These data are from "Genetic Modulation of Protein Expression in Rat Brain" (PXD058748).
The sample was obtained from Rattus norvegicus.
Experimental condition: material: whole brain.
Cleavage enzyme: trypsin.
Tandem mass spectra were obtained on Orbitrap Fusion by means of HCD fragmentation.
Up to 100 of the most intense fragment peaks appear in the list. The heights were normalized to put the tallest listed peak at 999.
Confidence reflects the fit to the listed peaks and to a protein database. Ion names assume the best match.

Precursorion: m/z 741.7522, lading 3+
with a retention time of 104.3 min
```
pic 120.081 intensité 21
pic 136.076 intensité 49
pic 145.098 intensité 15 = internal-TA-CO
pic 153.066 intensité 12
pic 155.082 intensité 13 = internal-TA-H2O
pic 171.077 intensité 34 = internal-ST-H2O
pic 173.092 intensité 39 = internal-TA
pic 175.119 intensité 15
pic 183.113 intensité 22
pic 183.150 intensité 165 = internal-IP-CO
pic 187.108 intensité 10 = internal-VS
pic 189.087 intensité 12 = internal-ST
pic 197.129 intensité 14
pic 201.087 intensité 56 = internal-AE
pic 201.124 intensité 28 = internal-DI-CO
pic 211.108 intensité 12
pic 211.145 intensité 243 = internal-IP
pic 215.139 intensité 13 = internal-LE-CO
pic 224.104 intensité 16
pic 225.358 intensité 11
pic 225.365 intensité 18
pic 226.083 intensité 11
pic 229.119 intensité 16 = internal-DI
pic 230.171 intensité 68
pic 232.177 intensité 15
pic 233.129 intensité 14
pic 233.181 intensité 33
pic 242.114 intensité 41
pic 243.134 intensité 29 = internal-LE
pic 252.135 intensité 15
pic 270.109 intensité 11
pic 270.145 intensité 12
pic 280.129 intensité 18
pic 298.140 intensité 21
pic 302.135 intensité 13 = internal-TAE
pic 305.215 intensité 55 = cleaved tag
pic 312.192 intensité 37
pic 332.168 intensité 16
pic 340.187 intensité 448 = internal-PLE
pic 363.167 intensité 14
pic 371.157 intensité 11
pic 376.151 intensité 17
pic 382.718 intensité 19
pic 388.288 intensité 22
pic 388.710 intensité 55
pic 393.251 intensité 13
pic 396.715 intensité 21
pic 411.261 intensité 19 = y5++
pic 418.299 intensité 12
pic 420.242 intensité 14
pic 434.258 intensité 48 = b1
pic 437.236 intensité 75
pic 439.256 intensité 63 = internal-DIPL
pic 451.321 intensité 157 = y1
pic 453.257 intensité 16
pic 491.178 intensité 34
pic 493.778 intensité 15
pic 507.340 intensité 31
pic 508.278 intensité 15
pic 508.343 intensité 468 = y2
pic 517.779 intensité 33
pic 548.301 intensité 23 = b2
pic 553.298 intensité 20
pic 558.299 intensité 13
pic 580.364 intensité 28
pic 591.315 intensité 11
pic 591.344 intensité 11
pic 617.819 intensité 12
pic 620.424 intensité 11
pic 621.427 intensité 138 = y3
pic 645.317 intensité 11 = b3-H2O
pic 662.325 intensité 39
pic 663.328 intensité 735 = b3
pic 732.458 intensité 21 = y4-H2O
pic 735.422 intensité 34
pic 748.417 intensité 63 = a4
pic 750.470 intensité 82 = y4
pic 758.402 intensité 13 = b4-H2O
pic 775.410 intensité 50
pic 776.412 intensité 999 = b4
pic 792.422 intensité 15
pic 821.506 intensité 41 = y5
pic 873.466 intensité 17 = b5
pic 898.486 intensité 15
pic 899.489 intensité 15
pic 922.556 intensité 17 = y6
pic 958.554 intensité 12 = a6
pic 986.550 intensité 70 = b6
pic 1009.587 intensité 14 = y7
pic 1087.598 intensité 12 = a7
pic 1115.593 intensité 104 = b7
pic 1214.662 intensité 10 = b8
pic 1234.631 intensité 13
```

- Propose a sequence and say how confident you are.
  (tmtpro)-ENDIPLEVSTAELGK(tmtpro) (prob. 99%)

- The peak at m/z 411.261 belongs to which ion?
  It is y5++ at m/z 411.261: the last 5 residues (AELGK), charge 2+.

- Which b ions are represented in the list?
  b1, b2, b3, b4, b5, b6, b7 and b8.